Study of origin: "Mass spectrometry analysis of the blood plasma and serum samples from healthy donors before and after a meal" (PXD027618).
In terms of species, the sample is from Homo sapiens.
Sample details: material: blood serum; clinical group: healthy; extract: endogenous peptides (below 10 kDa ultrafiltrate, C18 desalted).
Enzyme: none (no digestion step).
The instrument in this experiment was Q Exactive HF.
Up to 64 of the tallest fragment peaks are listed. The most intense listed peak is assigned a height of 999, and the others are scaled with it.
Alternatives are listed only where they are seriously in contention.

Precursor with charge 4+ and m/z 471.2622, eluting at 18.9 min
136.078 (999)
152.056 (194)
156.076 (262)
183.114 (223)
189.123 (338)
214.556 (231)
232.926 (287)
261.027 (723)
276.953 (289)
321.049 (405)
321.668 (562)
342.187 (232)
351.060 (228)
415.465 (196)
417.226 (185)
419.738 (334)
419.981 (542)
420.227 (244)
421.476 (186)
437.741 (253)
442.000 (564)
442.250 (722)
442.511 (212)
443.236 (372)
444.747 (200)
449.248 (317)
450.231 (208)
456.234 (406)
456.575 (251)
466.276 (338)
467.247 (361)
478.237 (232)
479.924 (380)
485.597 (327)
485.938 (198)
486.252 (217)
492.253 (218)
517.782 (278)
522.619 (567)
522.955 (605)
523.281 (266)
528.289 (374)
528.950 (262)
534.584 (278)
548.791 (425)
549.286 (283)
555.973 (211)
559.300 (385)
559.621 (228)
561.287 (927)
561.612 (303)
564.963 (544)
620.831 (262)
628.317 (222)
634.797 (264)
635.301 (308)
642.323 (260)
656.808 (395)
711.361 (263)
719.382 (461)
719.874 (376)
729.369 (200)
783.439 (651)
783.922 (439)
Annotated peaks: [(189.12, "y(2)"), (342.19, "b(3)"), (642.32, "b(6)"), (321.67, "b(6)^2"), (729.37, "b(7)"), (478.24, "b(9)^2"), (719.38, "b(14)^2"), (479.92, "b(14)^3"), (783.44, "b(15)^2"), (522.62, "b(15)^3"), (711.36, "b(7)-H2O"), (522.96, "b(15)^3+i")]
Possible identities:
  RQGKGDSPEARALAKQVA (90%)
Mods: none
Monoisotopic mass: 1881.0181 Da
Explained intensity: 21%
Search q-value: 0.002
Protein match: Vinculin (VCL, P18206)
Position in protein: 450-467
Residues the ladder does not order: R1-G3, K4-D6, P8-E9, A10-A14, V17-A18